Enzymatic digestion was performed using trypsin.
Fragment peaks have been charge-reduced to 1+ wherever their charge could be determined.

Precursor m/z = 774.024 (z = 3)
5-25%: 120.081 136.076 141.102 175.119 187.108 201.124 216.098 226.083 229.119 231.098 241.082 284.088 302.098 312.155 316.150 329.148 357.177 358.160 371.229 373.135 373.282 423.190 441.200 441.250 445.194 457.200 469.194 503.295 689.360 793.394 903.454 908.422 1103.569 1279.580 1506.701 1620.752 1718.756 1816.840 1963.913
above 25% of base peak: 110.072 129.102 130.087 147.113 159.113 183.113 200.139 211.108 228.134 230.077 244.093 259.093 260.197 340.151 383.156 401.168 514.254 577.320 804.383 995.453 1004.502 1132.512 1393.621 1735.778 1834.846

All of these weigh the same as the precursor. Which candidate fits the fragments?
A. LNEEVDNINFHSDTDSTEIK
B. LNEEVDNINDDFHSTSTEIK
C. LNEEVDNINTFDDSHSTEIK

A

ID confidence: confident, 99%
Peak labels:
  147.11 y1
  260.20 y2
  577.32 y5
  793.39 y7
  908.42 y8
  995.45 y9
  1132.51 y10
  1279.58 y11
  1393.62 y12
  1506.70 y13
  1620.75 y14
  1735.78 y15
  1834.85 y16
  228.13 b2
  357.18 b3
  129.10 y1-H2O
  130.09 y1-NH3
  371.23 y3-H2O
  1718.76 y15-NH3
  1816.84 y16-H2O
  211.11 b2-NH3
  340.15 b3-NH3
  469.19 b4-NH3
  200.14 a2
  201.12 internal EV-CO
  216.10 internal NE-CO
  226.08 internal NE-H2O
  229.12 internal EV
  230.08 internal DN
  231.10 internal TE
  241.08 internal EE-H2O
  244.09 internal NE
  259.09 internal EE
  329.15 internal VDN
  358.16 internal EEV
  373.14 internal NEE
  110.07 immonium H
  120.08 immonium F